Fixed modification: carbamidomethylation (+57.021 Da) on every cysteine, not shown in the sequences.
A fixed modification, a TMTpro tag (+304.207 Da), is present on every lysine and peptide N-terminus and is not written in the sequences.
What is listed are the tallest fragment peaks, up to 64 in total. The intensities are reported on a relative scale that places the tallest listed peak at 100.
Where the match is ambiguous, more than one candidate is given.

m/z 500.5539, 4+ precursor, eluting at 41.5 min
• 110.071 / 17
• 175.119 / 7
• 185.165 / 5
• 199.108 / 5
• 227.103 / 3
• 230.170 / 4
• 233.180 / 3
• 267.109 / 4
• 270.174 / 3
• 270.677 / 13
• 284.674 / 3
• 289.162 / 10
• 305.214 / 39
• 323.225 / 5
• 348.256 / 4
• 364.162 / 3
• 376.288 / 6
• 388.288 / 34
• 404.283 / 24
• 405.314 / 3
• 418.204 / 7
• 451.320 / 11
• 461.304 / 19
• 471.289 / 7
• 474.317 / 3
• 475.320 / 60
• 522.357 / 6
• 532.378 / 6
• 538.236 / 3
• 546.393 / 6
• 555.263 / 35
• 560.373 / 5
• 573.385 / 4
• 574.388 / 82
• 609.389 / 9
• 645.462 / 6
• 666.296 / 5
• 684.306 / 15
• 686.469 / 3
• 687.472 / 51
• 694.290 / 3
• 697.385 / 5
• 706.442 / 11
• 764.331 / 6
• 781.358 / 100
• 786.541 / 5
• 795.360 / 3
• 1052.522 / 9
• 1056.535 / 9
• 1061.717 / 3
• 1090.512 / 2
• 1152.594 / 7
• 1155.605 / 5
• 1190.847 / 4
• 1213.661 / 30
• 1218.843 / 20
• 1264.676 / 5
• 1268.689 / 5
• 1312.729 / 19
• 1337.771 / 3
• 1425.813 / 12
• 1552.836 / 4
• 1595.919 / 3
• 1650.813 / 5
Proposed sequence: VAVLVKPEHENR
How sure: 99%
Elemental formula: C77[13C]14H153N21[15N]4O24
Theoretical neutral mass: 1998.1871 Da
Bonds covered: 11 of 11
Stretches of unproven order: none
Peak labels: 781.36 (y6), 574.39 (b3), 475.32 (b2), 687.47 (b4), 305.21 (whole tag), 555.26 (y4), 1213.66 (y7), 404.28 (b1), 1218.84 (b6), 1312.73 (y8), 110.07 (imm. H), 684.31 (y5), 1425.81 (y9), 289.16 (y2), 175.12 (y1), 418.20 (y3), 764.33 (y6-17), 532.38 (int. VK), 546.39 (a3), 645.46 (int. LVK), 376.29 (a1), 786.54 (b5), 666.30 (y5-18), 199.11 (int. PE-28), 1190.85 (a6), 267.11 (int. EH), 538.24 (y4-17), 1595.92 (y11), 227.10 (int. PE), 364.16 (int. PEH)

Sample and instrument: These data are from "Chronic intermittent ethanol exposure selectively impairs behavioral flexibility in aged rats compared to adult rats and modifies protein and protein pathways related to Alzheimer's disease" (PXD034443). Sample source (organism): Rattus norvegicus. The sample: material: hippocampus; time: aged (70 weeks old at start); tmt mix: ethanol gavage and water gavage rats; fraction: 13. Protease used: trypsin. Measurements were performed with Q Exactive HF as the instrument.